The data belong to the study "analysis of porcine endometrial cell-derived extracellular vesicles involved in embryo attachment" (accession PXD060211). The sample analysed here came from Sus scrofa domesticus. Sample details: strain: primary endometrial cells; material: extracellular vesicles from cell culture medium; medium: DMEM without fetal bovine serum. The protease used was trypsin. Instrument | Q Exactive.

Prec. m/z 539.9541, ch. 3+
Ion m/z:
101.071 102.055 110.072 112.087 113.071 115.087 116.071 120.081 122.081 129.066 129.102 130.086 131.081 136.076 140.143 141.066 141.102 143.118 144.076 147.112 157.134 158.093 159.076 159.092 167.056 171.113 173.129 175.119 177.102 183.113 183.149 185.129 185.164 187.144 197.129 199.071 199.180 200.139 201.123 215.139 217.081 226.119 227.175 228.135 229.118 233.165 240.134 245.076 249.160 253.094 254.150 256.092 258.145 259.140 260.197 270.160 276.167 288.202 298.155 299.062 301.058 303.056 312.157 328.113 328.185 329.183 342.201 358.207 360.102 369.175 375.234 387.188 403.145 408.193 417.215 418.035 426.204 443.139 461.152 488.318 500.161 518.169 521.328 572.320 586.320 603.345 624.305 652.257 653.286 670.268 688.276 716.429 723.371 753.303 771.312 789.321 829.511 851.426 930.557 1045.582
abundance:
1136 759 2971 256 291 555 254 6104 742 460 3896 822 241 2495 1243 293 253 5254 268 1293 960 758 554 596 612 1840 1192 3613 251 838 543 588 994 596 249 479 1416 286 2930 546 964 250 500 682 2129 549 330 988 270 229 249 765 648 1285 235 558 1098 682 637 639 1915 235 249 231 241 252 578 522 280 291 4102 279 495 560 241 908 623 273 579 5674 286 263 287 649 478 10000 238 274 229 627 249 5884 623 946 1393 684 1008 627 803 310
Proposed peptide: GLGTDEDTIIDIVTR
Assignment confidence: fairly high, 90%
Modifications: none; Calculated monoisotopic mass: 1616.8257 Da; Error: +9.1 ppm; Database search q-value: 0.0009; Order taken from the database: G1-L2, D5-E6
Explained peaks: 102.06 imm E, 112.09 imm R-NH3, 131.08 internal GT-CO, 141.07 internal GT-H2O, 143.12 a2, 158.09 y1-NH3, 159.08 internal GT, 171.11 b2, 173.13 internal VT-CO, 175.12 y1, 183.11 internal VT-H2O, 187.14 internal TI-CO, 197.13 internal TI-H2O, 199.07 internal TD-H2O, 199.18 internal II-CO, 200.14 a3, 201.12 internal VT, 215.14 internal TI, 217.08 internal TD, 227.18 internal II, 228.14 b3, 229.12 internal ID, 245.08 internal DE, 259.14 y2-NH3, 276.17 y2, 328.19 internal DIV, 329.18 b4, 342.20 internal IID, 358.21 y3-NH3, 360.10 internal DED, 375.23 y3, 387.19 internal LGTD, 403.15 internal GTDE, 426.20 b5-H2O, 461.15 internal TDED, 488.32 y4, 586.32 y5-NH3, 603.35 y5, 670.27 b7-H2O, 688.28 b7, 716.43 y6, 771.31 b8-H2O, 789.32 b8, 829.51 y7, 930.56 y8, 1045.58 y9